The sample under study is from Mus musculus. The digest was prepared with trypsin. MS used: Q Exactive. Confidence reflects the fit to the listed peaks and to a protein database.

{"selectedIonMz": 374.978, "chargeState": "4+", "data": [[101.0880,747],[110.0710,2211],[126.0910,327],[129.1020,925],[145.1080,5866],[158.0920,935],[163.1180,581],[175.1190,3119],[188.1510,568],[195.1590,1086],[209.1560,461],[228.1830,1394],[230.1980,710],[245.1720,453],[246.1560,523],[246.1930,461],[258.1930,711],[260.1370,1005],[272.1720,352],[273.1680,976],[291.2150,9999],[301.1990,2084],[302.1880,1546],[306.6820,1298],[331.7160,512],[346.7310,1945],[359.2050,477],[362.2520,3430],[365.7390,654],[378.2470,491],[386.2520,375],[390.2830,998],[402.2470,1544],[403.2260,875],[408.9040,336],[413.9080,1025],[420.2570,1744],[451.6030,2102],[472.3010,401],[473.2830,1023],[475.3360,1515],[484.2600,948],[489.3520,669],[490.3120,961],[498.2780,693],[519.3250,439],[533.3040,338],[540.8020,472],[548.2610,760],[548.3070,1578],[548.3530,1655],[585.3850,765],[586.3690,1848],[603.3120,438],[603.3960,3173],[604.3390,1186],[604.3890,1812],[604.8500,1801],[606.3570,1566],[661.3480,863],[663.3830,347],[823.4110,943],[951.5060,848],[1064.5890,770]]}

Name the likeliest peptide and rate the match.
[+144.1021]-IK[+144.1021]C[+57.0215]DK[+144.1021]EK[+144.1021] - firm, 99%

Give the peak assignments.
291.22 [y1 +K[+144.1021]]; 420.26 [y2 +E]; 346.73 [y3^2 +K[+144.1021]]; 484.26 [y5^2 +C[+57.0215]D]; 413.91 [y6^3 +K[+144.1021]]; 258.19 [b1 +[+144.1021]-I]; 403.23 [b4^2 +K[+144.1021]C[+57.0215]D]; 402.25 [y2-H2O]; 230.20 [a1]; 548.26 [int. K[+144.1021]C[+57.0215]D]; 145.11 [cleaved tag]